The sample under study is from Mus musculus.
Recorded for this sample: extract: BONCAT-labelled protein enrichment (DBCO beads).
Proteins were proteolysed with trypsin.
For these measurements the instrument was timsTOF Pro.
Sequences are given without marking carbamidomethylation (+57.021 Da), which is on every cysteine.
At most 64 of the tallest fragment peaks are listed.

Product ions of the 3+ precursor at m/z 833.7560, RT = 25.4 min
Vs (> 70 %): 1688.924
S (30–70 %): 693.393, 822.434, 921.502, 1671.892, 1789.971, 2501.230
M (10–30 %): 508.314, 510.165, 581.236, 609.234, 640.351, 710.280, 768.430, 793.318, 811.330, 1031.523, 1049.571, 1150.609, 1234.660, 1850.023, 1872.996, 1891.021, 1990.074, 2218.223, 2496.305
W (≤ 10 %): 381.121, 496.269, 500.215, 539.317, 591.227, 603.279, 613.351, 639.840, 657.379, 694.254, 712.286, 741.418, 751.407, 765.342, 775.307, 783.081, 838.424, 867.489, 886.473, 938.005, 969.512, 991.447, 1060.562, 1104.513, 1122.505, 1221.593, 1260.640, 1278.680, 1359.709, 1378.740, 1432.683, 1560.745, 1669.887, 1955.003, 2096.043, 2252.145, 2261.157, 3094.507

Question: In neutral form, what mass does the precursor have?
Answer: It comes to 2498.246 Da, via (m/z − 1.00728) × 3.

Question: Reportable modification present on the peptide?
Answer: Negative.

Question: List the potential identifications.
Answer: GYCEVTTPTLVQTQVEGGATLFK
Match probability: 99%

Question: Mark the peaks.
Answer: 1688.92 (y16); 822.43 (y8); 921.50 (y9); 1789.97 (y17); 1671.89 (y16-17); 693.39 (y7); 609.23 (b5); 811.33 (b7); 1891.02 (y18); 1150.61 (y11); 793.32 (b7-18); 710.28 (b6); 1049.57 (y10); 510.17 (b4); 1873.00 (y18-18); 581.24 (a5); 1990.07 (y19); 508.31 (y4); 381.12 (b3); 1122.51 (b10); 639.84 (y12^2); 1260.64 (y12-18); 1278.68 (y12); 2261.16 (y21-18); 1221.59 (b11); 1104.51 (b10-18); 886.47 (y17-18^2); 1359.71 (y13-18); 1432.68 (b13-18); 539.32 (int PTLVQ); 591.23 (b5-18); 1560.75 (b14-18)

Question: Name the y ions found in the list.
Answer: y4, y7, y8, y9, y10, y11, y12, y16, y17, y18 and y19.